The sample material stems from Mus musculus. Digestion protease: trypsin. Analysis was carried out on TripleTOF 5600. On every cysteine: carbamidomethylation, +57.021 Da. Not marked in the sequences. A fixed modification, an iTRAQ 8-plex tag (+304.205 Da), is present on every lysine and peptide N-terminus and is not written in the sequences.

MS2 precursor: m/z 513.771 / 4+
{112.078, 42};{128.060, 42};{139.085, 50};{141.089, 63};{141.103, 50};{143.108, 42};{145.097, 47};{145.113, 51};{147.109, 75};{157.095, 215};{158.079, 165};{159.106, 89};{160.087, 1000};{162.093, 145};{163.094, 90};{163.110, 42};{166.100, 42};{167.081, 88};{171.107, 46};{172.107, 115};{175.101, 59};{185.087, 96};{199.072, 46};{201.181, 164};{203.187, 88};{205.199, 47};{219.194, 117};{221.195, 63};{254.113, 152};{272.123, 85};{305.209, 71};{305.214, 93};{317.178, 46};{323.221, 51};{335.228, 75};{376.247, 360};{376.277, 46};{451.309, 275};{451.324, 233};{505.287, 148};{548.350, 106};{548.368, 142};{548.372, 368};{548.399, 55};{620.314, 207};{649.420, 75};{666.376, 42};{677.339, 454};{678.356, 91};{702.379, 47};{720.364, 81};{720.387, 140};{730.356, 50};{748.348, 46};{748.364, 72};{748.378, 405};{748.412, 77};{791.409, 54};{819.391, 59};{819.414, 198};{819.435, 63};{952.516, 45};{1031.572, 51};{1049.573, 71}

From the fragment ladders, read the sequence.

Precursor (4+) at m/z 513.771: neutral mass 2051.055 Da.

y series, C-terminal end first, starting from the mass of water plus a proton (19.018):
y1 451.324: +432.306 = K(+304.21)
y2 548.372: +97.048 = P
y3 649.420: +101.048 = T
y? 952.516: +303.096 = a gap, not read here
y? 1049.573: +97.057 = P
Spacing between the final y ion and MH+: 1002.49 = a gap, not read here

b series, reading in from the N-terminus, initial value a proton (1.007):
b1 376.247: +375.240 = A with the terminal +304.21
b2 505.287: +129.040 = E
b3 620.314: +115.027 = D
b4 677.339: +57.025 = G
b5 748.378: +71.039 = A
b6 819.414: +71.036 = A

The complement of y 1049.573 lies 184.08 from b 819.414: possibly P + S (order not shown)

Together the steps give AEDGAA<184.08>P<303.096>TPK, with each open stretch written as its mass.

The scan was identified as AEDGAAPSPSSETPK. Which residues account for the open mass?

The gap of 184.08 is PS, calculated 184.085.
The gap of 303.096 is SSE, calculated 303.107.
Total: 2051.063 Da calculated, 2051.055 Da from the precursor.

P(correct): 99%
Interpreted peaks:
mz,ion
677.339,b4
748.378,b5
548.372,y2
376.247,b1
451.324,y1
620.314,b3
819.414,b6
254.113,int SPS-H2O
505.287,b2
305.214,tag ion
272.123,int SPS
649.420,y3
1049.573,y7
1031.572,y7-H2O
730.356,b5-H2O
952.516,y6